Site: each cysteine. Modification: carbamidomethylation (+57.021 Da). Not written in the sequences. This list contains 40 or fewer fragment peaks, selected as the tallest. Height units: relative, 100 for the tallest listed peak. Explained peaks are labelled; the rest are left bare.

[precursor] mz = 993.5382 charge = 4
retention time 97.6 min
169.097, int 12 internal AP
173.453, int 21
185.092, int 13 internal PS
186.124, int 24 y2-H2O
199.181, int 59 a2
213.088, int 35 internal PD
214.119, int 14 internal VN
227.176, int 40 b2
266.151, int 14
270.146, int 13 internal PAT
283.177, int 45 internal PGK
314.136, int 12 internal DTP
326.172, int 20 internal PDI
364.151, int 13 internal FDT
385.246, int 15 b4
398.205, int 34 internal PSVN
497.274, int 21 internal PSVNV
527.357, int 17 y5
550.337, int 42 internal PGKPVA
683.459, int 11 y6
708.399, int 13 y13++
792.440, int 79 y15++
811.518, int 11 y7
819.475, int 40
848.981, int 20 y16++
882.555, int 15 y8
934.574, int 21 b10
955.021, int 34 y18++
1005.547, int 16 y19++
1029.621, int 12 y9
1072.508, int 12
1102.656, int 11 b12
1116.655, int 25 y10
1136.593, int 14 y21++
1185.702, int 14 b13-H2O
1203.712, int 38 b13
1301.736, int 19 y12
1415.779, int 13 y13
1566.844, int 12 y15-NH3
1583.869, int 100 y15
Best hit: LIGTPGKPVAPATPSVNVFDTPDIPANGQSFAQRPIIGK
Confidence: high, 90%
Other possibilities: none
Modified residues: none | Formula: C180H288N48O53 | Calculated monoisotopic mass: 3970.1316 Da | Cleavages seen: 18 of 38 | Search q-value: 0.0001 | Protein's organism: Fusobacterium nucleatum | Order taken from the database: G3-T4, P5-A10, P11-A12, P14-V18, F19-D20, P22-D23, P25-A26, G28-Q29, P35-K39

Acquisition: The specimen is from Fusobacterium nucleatum subsp. nucleatum ATCC 23726. The sample: strain: ATCC 23726; material: cells; genome: NZ_CP028109.1. Digestion of the proteins employed trypsin. Note that the data were acquired on Orbitrap Fusion with HCD fragmentation.